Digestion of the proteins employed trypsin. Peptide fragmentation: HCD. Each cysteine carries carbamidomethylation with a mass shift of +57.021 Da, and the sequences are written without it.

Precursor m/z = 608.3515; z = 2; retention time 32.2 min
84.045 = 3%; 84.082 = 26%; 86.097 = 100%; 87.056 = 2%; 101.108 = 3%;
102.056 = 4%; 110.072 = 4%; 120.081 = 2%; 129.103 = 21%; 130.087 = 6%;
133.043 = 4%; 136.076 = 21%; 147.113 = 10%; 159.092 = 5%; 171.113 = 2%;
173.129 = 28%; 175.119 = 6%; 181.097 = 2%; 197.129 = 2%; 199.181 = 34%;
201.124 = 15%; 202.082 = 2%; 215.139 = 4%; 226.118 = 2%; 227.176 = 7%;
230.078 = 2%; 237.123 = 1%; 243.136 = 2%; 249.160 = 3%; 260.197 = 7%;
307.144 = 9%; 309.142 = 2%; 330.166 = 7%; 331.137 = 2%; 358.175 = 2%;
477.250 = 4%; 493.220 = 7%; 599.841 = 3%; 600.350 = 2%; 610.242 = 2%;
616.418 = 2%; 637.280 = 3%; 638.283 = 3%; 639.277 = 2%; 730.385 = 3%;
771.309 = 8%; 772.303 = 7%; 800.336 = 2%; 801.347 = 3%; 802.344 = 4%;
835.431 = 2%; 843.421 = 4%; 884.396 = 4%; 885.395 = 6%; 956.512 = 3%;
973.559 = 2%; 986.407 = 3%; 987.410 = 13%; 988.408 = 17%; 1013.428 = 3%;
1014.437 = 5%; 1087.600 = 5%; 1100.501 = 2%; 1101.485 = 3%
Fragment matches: 86.097 L/I immonium, 84.082 K-NH3 immonium, 129.103 y1-H2O, 147.113 y1, 260.197 y2, 130.087 y1-NH3, 1087.600 y10, 102.056 E immonium, 843.421 b8, 84.045 E-H2O immonium, 956.512 b9, 599.841 precursor-NH3++, 101.108 a1, 87.056 N immonium, 973.559 y9, 226.118 b2-NH3, 358.175 b3
Hits:
#1 KNDELATAILK: very high, 99%
Calculated mass: 1214.6871 Da
Matched intensity: 43%
Backbone bonds with an ion: 6 of 10
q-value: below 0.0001
Further peaks fit a co-eluting peptide: SLELYDSCAR (2+, m/z 607.28): 175.119 y1, 201.124 b2, 330.166 b3, 493.220 y4, 771.309 y6, 884.396 y7